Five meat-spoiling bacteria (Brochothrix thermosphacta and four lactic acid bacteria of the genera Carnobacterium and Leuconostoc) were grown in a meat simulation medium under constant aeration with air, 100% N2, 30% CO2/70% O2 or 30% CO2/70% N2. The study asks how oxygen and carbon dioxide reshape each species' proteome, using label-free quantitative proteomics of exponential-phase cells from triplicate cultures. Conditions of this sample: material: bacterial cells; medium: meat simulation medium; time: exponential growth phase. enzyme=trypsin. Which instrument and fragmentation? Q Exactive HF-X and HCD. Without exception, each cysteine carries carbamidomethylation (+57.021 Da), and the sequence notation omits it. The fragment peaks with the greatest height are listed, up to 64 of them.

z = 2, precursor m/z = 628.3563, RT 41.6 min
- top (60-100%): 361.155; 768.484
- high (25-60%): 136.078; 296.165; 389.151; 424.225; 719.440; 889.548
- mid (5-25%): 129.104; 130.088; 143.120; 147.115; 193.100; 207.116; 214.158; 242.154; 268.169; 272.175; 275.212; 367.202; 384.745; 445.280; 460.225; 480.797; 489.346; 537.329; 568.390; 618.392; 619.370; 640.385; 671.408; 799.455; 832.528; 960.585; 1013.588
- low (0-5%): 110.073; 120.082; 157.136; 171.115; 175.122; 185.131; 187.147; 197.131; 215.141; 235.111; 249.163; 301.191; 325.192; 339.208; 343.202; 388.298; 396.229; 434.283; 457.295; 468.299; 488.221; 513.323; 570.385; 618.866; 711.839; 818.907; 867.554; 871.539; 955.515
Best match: [-17.0265]-QGGYVPTIRPGK - fairly confident, 90%
PTMs: cyclisation to pyroglutamate on the N-terminus; Theoretical neutral mass: 1254.6721 Da; Precursor error: +20.7 ppm; Intensity explained: 45%; Protein: Protein translocase subunit SecY (secY, A0A1D2JVC3); Protein's organism: Brochothrix thermosphacta; Measured neutral mass: 1254.698 Da; Stretches of unproven order: Q1-Y4, P6-T7, P10-G11
Explained peaks: [(129.10, "y1-H2O"), (130.09, "y1-NH3"), (136.08, "imm(Y)"), (147.12, "y1"), (301.19, "y3"), (361.16, "a4"), (384.75, "y7^2+"), (389.15, "b4"), (434.28, "y8^2+"), (457.30, "y4"), (460.23, "a5"), (468.30, "int(PTIR)"), (488.22, "b5"), (570.39, "y5"), (768.48, "y7"), (867.55, "y8"), (955.52, "b9"), (1013.59, "y9-NH3")]